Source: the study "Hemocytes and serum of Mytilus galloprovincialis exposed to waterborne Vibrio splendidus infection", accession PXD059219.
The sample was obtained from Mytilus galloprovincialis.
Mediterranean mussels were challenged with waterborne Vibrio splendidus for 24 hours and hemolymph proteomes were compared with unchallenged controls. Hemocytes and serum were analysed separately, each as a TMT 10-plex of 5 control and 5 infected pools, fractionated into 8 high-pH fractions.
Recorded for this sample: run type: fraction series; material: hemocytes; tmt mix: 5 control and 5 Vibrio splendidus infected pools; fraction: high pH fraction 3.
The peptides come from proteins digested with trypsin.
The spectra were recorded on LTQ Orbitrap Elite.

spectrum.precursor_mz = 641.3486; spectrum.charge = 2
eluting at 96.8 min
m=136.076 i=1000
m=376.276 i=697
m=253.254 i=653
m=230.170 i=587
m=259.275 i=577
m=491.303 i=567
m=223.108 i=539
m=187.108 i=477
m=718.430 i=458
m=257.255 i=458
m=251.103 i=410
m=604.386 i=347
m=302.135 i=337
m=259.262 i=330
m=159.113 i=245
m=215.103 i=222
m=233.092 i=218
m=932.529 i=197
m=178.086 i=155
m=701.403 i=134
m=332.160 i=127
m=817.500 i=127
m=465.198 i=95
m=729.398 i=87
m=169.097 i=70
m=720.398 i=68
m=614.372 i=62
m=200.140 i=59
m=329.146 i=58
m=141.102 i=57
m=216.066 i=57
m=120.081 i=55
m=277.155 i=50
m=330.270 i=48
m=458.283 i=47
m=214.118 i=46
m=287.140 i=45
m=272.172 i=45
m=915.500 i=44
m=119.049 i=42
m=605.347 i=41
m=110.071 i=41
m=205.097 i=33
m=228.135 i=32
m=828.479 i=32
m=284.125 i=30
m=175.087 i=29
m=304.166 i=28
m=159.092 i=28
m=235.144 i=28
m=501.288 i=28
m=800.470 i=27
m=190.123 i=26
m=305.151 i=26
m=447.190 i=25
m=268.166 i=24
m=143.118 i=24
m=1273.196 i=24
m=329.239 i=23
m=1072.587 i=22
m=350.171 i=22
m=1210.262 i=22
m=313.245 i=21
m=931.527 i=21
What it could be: {"YSVDVNLDK[TMT6plex]": "99%"}
Modifications: a TMT 6/10/11-plex tag on K9
Calculated monoisotopic mass: 1280.6815 Da
Mass error: +0.9 ppm
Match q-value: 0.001
Stretches of unproven order: Y1-S2
Annotation: 136.08 is Imm-Y | 376.28 is y1 | 230.17 is whole tag | 491.30 is y2 | 223.11 is a2 | 187.11 is int. SV | 718.43 is y4 | 251.10 is b2 | 604.39 is y3 | 302.14 is int. SVD | 159.11 is int. SV-CO | 215.10 is int. VD | 233.09 is b2-H2O | 932.53 is y6 | 701.40 is y4-NH3 | 332.16 is b3-H2O | 817.50 is y5 | 465.20 is b4 | 169.10 is int. SV-H2O | 200.14 is int. NL-CO | 329.15 is int. DVN | 214.12 is int. VN | 915.50 is y6-NH3 | 228.14 is int. NL | 284.13 is int. SVD-H2O | 800.47 is y5-NH3 | 447.19 is b4-H2O | 350.17 is b3